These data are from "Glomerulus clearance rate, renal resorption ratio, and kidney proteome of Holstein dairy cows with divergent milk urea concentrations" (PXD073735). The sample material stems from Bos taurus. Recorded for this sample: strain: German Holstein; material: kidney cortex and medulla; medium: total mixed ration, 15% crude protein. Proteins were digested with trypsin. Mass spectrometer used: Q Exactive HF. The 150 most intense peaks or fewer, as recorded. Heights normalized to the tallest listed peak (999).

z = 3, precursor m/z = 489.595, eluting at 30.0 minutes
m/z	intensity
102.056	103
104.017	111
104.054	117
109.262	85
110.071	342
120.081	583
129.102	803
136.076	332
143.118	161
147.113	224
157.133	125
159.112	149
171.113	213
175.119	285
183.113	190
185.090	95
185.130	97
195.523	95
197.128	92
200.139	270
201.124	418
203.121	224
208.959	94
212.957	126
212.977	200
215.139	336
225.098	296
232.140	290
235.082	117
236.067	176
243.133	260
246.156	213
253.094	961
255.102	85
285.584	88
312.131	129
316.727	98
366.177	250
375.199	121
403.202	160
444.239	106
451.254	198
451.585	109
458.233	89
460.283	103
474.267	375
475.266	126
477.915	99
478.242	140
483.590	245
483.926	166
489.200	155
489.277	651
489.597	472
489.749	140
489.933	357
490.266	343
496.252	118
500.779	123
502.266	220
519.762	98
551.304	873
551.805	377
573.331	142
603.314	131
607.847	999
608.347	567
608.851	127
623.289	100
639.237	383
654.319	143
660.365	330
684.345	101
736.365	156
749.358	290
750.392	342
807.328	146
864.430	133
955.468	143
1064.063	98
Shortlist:
1) DHLTLSVSRPEGR [99%]
Formula: C61H103N21O21
Monoisotopic mass: 1465.7637 Da
Share of listed intensity explained: 41%
Bonds covered: 8 of 12
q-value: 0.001
Source protein: PDZ and LIM domain protein 4 (PDLIM4, Q3T005)
Protein positions: 74-86
Species: Bos taurus
Peak assignments:
m/z 102.056: immonium E
m/z 110.071: immonium H
m/z 175.119: y1
m/z 225.098: a2
m/z 232.140: y2
m/z 235.082: b2-H2O
m/z 253.094: b2
m/z 366.177: b3
m/z 444.239: y8++
m/z 451.254: y12+++
m/z 451.585: y12+++ isotope
m/z 458.233: y4
m/z 483.590: precursor-H2O+++
m/z 483.926: precursor-H2O+++ isotope
m/z 489.597: precursor+++
m/z 489.933: precursor+++ isotope
m/z 490.266: precursor+++ 2nd isotope
m/z 500.779: y9++
m/z 551.304: y10++
m/z 551.805: y10++ isotope
m/z 607.847: y11++
m/z 608.347: y11++ isotope
m/z 608.851: y11++ 2nd isotope
m/z 684.345: y6-NH3